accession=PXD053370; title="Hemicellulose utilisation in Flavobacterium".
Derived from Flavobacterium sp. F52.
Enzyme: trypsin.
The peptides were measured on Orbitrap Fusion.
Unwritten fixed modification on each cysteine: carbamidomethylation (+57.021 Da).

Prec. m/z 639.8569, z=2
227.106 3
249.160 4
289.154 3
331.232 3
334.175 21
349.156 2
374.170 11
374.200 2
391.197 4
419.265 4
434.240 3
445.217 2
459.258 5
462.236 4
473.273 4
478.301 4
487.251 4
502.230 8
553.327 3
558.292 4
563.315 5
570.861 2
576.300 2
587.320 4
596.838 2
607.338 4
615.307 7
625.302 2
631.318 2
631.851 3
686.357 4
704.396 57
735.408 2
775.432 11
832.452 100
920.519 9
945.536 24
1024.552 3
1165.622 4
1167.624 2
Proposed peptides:
1. IGYIGAPEFIAK - secure
Modified residues: none
Precursor mass error: -2.1 ppm
Share of listed intensity explained: 73%
Bonds covered: 8 of 11
Precursor neutral mass: 1277.699 Da
Order taken from the database: G2-Y3, I10-K12
Interpreted peaks:
227.106 3 ?
249.160 4 ?
289.154 3 ?
331.232 3 y3
334.175 21 b3
349.156 2 ?
374.170 11 internal PEF
374.200 2 ?
391.197 4 internal GYIG
419.265 4 ?
434.240 3 ?
445.217 2 ?
459.258 5 ?
462.236 4 ?
473.273 4 y9²⁺
478.301 4 y4
487.251 4 internal PEFI
502.230 8 ?
553.327 3 ?
558.292 4 internal PEFIA
563.315 5 ?
570.861 2 ?
576.300 2 ?
587.320 4 ?
596.838 2 ?
607.338 4 y5
615.307 7 ?
625.302 2 ?
631.318 2 ?
631.851 3 ?
686.357 4 ?
704.396 57 y6
735.408 2 ?
775.432 11 y7
832.452 100 y8
920.519 9 ?
945.536 24 y9
1024.552 3 ?
1165.622 4 y11
1167.624 2 ?